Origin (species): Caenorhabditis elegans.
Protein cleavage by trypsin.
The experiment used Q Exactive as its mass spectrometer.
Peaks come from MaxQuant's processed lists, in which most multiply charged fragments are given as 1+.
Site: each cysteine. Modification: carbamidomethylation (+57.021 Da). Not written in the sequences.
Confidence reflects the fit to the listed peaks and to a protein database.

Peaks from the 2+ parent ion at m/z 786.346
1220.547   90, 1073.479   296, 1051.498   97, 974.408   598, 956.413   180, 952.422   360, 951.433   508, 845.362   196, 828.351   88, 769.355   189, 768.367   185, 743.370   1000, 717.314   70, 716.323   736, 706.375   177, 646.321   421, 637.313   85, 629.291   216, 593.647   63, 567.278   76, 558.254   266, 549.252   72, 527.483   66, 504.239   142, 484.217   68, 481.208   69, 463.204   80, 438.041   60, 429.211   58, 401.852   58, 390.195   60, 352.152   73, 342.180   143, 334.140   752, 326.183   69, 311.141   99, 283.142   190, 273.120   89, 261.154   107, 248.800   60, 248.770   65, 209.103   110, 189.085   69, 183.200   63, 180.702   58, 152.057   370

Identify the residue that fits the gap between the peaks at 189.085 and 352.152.
The gap equals 163.067 and corresponds to tyrosine (Y), which has a residue mass of 163.063.

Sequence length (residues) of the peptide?
13 residues in total.

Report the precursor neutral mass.
Taking the proton mass 1.00728 off the m/z and then multiplying by 2 gives 1570.677 Da.

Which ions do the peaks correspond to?
mz,ion
261.154,y2
390.195,y3
504.239,y4
716.323,y6
845.362,y7
974.408,y8
1073.479,y9
1220.547,y10
189.085,b2
352.152,b3
828.351,y7-NH3
956.413,y8-H2O
334.140,b3-H2O
481.208,b4-H2O

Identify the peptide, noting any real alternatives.
STYFVEEPDNENK (very strong)

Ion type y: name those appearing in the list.
y2, y3, y4, y6, y7, y8, y9 and y10.

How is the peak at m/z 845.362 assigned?
For m/z 845.362, the assignment is y7: the last 7 residues (EPDNENK), charge 1+.

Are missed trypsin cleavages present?
Missed sites: 0.

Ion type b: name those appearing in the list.
b2 and b3.